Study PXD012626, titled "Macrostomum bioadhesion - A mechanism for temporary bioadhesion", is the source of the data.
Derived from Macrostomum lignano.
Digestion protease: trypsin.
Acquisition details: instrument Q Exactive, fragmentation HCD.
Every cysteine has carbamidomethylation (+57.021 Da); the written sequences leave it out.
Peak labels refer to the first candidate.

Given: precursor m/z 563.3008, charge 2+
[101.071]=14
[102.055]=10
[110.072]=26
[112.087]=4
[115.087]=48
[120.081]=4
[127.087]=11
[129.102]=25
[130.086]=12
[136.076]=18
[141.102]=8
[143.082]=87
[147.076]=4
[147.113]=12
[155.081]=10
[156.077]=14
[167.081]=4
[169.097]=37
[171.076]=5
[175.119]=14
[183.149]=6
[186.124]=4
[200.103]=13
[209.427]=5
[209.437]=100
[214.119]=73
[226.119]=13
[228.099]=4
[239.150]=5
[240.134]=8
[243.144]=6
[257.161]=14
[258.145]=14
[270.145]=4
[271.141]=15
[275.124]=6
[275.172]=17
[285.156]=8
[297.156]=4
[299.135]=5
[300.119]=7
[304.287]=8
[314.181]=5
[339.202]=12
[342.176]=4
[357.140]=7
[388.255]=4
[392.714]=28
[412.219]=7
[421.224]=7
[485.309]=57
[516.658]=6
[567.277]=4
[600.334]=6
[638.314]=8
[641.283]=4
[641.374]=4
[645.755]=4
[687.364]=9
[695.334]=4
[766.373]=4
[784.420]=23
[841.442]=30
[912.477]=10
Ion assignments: 147.113: y1 | 275.172: y2 | 388.255: y3 | 485.309: y4 | 600.334: y5 | 687.364: y6 | 784.420: y7 | 392.714: y7++ | 841.442: y8 | 421.224: y8++ | 912.477: y9 | 143.082: b2 | 214.119: b3 | 285.156: b4 | 342.176: b5 | 641.283: b8 | 129.102: y1-H2O | 130.086: y1-NH3 | 257.161: y2-H2O | 258.145: y2-NH3 | 412.219: y8-H2O++ | 115.087: a2 | 186.124: a3 | 314.181: a5 | 127.087: internal GP-CO | 155.081: internal GP | 200.103: internal AAG | 226.119: internal AGP | 271.141: internal AAAG | 297.156: internal AAGP | 300.119: internal PSD | 339.202: internal PIQ | 357.140: internal GPSD | 638.314: internal PSDPIQ | 101.071: immonium Q
Putative peptide: AAAAGPSDPIQK
Confidence in the match: secure, 99%
Mods: none; Theoretical neutral mass: 1124.5826 Da; Share of listed intensity explained: 65%; Backbone bonds with an ion: 10 of 11; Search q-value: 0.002; Specificity: one end was not made by the enzyme; Residues the ladder does not order: none